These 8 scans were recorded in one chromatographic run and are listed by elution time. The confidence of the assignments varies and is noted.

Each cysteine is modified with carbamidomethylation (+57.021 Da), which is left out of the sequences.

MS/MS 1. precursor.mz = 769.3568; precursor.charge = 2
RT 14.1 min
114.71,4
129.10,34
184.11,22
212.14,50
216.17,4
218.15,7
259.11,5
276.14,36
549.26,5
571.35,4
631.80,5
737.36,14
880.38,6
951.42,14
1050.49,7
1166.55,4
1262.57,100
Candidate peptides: {"M(+15.99)KPDVATTEESDAK": 0.90}
Fragment ions: 218.15 is y2 +AK; 549.26 is y5 +ESD; 880.38 is y8 +TTE; 951.42 is y9 +A; 1050.49 is y10 +V; 1262.57 is y12 +PD; 631.80 is y12 2+; 276.14 is b2 +M(+15.99)K; 129.10 is y1-H2O; 212.14 is b2-CH4SO; 259.11 is b2-NH3; 737.36 is prec-CH4SO 2+

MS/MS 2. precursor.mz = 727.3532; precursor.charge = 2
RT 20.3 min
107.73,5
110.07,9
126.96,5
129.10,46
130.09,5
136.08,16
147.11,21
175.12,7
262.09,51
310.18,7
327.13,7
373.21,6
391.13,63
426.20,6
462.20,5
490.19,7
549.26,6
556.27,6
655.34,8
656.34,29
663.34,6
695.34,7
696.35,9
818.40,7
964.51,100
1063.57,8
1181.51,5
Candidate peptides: {"M(+15.99)NEVPNSEKVYK": 0.90}
Fragment ions: 147.11 is y1 +K; 310.18 is y2 +Y; 964.51 is y8; 1063.57 is y9 +V; 262.09 is b2 +M(+15.99)N; 391.13 is b3 +E; 490.19 is b4 +V; 129.10 is y1-H2O; 130.09 is y1-NH3; 327.13 is b3-CH4SO; 426.20 is b4-CH4SO; 462.20 is a4; 556.27 is int PNSEK; 655.34 is int PNSEKV; 136.08 is imm(Y)

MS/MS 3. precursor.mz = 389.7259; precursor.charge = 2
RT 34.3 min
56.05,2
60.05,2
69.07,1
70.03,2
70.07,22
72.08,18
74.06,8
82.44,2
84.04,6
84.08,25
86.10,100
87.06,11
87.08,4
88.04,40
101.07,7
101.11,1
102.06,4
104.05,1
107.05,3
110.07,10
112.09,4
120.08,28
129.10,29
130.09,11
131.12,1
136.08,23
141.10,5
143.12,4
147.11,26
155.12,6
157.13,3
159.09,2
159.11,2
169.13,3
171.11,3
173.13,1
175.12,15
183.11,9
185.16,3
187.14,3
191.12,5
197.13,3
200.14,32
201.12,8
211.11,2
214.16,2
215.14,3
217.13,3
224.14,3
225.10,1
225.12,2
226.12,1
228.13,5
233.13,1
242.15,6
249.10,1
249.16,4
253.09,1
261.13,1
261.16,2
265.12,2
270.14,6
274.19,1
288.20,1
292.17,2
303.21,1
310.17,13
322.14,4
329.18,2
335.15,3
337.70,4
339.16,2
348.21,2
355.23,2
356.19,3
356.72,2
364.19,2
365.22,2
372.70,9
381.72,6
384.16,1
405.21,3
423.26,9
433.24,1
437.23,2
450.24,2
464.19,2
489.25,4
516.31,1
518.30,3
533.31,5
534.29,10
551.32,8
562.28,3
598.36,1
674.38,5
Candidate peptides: {"GIQGYIK": 0.35}
Fragment ions: 147.11 is y1 +K; 423.26 is y3 +YI; 171.11 is b2 +GI; 356.19 is b4 +QG; 129.10 is y1-H2O; 130.09 is y1-NH3; 339.16 is b4-NH3; 143.12 is a2; 84.04 is imm(Q-NH3); 84.08 is imm(K-NH3); 86.10 is imm(L/I); 101.07 is imm(Q); 101.11 is imm(K); 136.08 is imm(Y)

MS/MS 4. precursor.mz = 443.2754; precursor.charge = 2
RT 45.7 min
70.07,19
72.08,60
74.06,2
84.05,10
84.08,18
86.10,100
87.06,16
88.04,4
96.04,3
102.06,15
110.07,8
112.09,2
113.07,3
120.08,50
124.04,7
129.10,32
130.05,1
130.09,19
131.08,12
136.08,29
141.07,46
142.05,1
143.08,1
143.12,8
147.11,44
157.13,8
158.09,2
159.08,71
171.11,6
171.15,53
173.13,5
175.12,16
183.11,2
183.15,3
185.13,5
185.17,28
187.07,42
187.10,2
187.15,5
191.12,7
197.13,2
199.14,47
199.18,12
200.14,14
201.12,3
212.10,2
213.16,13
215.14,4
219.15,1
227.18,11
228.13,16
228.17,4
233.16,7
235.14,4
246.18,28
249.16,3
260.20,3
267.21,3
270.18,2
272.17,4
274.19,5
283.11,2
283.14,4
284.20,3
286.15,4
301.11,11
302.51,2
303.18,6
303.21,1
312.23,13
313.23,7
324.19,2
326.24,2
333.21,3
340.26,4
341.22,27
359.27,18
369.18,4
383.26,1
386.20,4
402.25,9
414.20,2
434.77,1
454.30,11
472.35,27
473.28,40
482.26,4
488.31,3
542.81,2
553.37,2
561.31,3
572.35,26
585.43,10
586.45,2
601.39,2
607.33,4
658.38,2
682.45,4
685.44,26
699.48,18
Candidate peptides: {"GENILIVK": 0.99}
Fragment ions: 147.11 is y1 +K; 246.18 is y2 +V; 359.27 is y3 +I; 472.35 is y4 +L; 585.43 is y5 +I; 699.48 is y6 +N; 187.07 is b2 +GE; 301.11 is b3 +N; 414.20 is b4 +I; 129.10 is y1-H2O; 130.09 is y1-NH3; 228.17 is y2-H2O; 682.45 is y6-NH3; 283.11 is b3-H2O; 159.08 is a2; 386.20 is a4; 326.24 is int LIV; 340.26 is int ILI; 341.22 is int NIL; 454.30 is int NILI; 72.08 is imm(V); 84.05 is imm(E-H2O); 84.08 is imm(K-NH3); 86.10 is imm(L/I); 87.06 is imm(N); 102.06 is imm(E)
Further peaks fit a co-eluting peptide: VVLVAVAGR, charge 2, m/z 442.29; its peaks: 175.12 is y1; 199.14 is b2; 303.18 is y3; 312.23 is b3; 402.25 is y4; 473.28 is y5; 572.35 is y6; 685.44 is y7

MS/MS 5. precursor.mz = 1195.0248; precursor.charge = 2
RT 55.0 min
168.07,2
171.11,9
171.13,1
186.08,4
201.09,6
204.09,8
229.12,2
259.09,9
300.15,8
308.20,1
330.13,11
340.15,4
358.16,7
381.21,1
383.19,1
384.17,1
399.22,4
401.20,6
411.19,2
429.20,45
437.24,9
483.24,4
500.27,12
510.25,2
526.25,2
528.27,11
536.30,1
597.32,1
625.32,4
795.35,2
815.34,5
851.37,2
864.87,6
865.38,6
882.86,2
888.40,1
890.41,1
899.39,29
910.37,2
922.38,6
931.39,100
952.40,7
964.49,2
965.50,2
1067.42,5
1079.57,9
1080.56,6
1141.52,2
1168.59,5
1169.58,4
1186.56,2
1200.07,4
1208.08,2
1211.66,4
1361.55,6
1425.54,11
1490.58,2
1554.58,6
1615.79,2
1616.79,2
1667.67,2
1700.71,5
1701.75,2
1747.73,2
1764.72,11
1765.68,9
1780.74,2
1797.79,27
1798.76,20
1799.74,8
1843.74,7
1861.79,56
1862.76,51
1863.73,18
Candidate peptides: {"VAEEVPPLEGGEDDASRM(+15.99)EEVD": 0.90}
Fragment ions: 952.40 is y8; 1067.42 is y9 +D; 1425.54 is y13; 1554.58 is y14 +E; 1667.67 is y15 +L; 1764.72 is y16 +P; 882.86 is y16 2+; 1861.79 is y17 +P; 931.39 is y17 2+; 171.11 is b2 +VA; 300.15 is b3 +E; 429.20 is b4 +E; 528.27 is b5 +V; 625.32 is b6 +P; 964.49 is b9 +PLE; 888.40 is y8-CH4SO; 1361.55 is y13-CH4SO; 1490.58 is y14-CH4SO; 1700.71 is y16-CH4SO; 899.39 is y17-CH4SO 2+; 922.38 is y17-H2O 2+; 411.19 is b4-H2O; 510.25 is b5-H2O; 401.20 is a4; 500.27 is a5; 597.32 is a6; 201.09 is int AE; 229.12 is int EV; 259.09 is int EE; 308.20 is int PPL; 330.13 is int AEE; 340.15 is int EEV-H2O; 358.16 is int EEV; 437.24 is int PPLE; 965.50 is b9 M+1

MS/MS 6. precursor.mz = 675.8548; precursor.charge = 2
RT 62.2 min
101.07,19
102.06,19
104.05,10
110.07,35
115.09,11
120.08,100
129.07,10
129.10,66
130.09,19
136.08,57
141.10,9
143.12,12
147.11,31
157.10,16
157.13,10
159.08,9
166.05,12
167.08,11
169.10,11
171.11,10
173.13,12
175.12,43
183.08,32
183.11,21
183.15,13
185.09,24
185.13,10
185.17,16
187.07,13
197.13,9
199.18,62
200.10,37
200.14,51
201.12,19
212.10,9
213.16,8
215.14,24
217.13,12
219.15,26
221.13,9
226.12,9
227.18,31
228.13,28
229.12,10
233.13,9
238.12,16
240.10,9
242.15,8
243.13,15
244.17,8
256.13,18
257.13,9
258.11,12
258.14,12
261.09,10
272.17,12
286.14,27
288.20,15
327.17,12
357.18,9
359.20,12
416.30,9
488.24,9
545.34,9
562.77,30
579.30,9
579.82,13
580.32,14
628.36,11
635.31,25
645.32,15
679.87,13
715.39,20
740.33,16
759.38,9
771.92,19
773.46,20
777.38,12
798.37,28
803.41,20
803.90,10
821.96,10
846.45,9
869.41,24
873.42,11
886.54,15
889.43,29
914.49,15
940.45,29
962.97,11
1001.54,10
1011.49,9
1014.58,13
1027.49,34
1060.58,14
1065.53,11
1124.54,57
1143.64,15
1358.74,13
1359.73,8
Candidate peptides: {"IIPSAAYFESPR": 0.99}
Fragment ions: 175.12 is y1 +R; 272.17 is y2 +P; 359.20 is y3 +S; 488.24 is y4 +E; 635.31 is y5 +F; 798.37 is y6 +Y; 869.41 is y7 +A; 940.45 is y8 +A; 1027.49 is y9 +S; 1124.54 is y10 +P; 562.77 is y10 2+; 227.18 is b2 +II; 199.18 is a2; 238.12 is int PSA-H2O; 256.13 is int PSA; 102.06 is imm(E); 120.08 is imm(F); 136.08 is imm(Y)
Further peaks fit a co-eluting peptide: AQGEVIASQEQLVEELRK, charge 3, m/z 676.36; its peaks: 147.11 is y1; 200.10 is b2; 257.13 is b3; 416.30 is y3; 545.34 is y4; 773.46 is y6; 886.54 is y7; 1143.64 is y9

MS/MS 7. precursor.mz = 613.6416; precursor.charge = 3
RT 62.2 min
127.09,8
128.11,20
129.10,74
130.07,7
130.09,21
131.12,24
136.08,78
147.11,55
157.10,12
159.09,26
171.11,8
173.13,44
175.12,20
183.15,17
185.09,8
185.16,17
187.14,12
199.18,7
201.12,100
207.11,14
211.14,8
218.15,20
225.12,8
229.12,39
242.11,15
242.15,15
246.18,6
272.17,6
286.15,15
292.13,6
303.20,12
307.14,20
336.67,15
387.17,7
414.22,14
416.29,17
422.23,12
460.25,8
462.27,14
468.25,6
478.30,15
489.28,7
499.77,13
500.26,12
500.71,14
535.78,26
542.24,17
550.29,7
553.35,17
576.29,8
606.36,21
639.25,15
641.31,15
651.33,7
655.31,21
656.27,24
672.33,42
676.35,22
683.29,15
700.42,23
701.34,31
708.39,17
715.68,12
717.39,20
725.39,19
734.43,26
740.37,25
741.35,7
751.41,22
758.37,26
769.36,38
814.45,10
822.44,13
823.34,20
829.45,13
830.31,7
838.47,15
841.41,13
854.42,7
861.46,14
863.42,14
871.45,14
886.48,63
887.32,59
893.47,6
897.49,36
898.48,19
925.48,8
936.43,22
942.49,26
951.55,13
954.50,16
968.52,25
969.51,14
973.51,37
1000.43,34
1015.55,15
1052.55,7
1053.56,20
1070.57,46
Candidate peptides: {"IPGSWNNPSGEFHLGVK": 0.99}
Fragment ions: 147.11 is y1 +K; 246.18 is y2 +V; 303.20 is y3 +G; 416.29 is y4 +L; 553.35 is y5 +H; 700.42 is y6 +F; 829.45 is y7 +E; 886.48 is y8 +G; 973.51 is y9 +S; 1070.57 is y10 +P; 535.78 is y10 2+; 863.42 is y16 2+; 211.14 is b2 +IP; 655.31 is b6; 769.36 is b7 +N; 129.10 is y1-H2O; 130.09 is y1-NH3; 1052.55 is y10-H2O; 641.31 is y12-NH3 2+; 854.42 is y16-H2O 2+; 936.43 is b9-NH3; 183.15 is a2; 242.11 is int PGS; 542.24 is int PGSWN; 656.27 is int PGSWNN; 159.09 is imm(W)

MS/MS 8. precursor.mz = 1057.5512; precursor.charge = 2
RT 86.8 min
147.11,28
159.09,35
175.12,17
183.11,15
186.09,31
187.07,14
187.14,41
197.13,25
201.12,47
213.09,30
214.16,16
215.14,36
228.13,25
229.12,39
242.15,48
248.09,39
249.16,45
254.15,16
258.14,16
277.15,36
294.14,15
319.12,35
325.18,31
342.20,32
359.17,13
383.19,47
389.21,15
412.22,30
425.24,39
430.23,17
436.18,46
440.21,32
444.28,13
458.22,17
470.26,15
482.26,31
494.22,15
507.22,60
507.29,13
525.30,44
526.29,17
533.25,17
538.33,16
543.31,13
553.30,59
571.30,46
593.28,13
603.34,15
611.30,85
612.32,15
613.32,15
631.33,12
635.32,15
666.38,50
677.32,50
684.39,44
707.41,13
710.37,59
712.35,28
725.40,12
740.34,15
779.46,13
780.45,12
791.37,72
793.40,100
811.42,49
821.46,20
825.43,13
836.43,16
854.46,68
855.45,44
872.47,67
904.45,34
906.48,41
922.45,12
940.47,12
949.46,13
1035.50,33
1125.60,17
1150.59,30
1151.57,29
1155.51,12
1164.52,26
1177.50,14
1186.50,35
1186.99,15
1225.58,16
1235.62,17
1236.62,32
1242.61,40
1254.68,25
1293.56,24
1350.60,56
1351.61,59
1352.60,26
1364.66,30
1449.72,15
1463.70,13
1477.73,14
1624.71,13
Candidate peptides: {"QITSISLEPGVEVEVTIAND": 0.90}
Fragment ions: 248.09 is y2 +ND; 319.12 is y3 +A; 533.25 is y5 +TI; 1242.61 is y12; 242.15 is b2 +QI; 430.23 is b4 +TS; 543.31 is b5 +I; 872.47 is b8 +SLE; 1125.60 is b11 +PGV; 1254.68 is b12 +E; 1225.58 is y12-NH3; 325.18 is b3-H2O; 412.22 is b4-H2O; 525.30 is b5-H2O; 526.29 is b5-NH3; 612.32 is b6-H2O; 613.32 is b6-NH3; 725.40 is b7-H2O; 854.46 is b8-H2O; 855.45 is b8-NH3; 1236.62 is b12-H2O; 214.16 is a2; 254.15 is int PGV; 383.19 is int EPGV; 482.26 is int PGVEV; 611.30 is int PGVEVE

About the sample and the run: Species of origin: Nasonia vitripennis. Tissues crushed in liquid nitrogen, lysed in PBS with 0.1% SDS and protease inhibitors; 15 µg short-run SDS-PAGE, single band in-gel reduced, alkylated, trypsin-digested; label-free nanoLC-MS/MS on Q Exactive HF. Proteins were subjected to digestion with trypsin. Acquisition was done on Q Exactive HF.